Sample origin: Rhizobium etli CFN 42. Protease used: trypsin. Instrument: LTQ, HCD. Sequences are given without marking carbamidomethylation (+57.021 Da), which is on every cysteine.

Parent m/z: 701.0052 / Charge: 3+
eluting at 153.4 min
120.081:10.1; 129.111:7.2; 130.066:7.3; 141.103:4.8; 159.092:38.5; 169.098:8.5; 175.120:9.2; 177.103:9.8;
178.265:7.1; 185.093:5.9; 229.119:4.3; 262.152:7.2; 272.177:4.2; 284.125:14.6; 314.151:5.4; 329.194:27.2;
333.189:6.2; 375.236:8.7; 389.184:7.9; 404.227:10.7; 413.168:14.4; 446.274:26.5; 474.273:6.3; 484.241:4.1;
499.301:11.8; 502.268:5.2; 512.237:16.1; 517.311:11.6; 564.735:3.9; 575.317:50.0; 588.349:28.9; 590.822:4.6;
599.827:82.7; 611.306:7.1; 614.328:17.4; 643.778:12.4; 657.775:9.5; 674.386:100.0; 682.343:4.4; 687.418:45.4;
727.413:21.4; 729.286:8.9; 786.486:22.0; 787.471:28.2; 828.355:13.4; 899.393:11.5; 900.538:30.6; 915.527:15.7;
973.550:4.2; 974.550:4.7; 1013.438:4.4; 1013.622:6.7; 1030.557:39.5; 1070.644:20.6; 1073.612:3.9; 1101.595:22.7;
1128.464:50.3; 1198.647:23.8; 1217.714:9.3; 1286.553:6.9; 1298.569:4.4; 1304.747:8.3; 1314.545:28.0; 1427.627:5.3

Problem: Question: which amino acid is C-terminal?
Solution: It is arginine (R).

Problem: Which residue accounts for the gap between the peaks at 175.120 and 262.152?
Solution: Delta = 87.032; match: serine (S) (residue mass 87.032).

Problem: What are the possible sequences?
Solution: FEADHEVAGGDWIVEAISR - secure

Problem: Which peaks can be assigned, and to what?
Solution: 120.081 [imm(F)], 159.092 [imm(W)], 175.120 [y1], 262.152 [y2], 375.236 [y3], 446.274 [y4], 564.735 [b11 2+], 575.317 [y5], 657.775 [b12 2+], 674.386 [y6], 729.286 [b6], 787.471 [y7], 828.355 [b7], 899.393 [b8], 973.550 [y8], 974.550 [y8 iso1], 1013.438 [b10], 1128.464 [b11], 1286.553 [a12], 1314.545 [b12], 1427.627 [b13]
Further peaks fit a co-eluting peptide: GFPADEVVALASAR [z=2] - 333.189 [y3], 404.227 [y4], 517.311 [y5], 588.349 [y6], 687.418 [y7], 786.486 [y8], 915.527 [y9], 1030.557 [y10], 1101.595 [y11], 1198.647 [y12]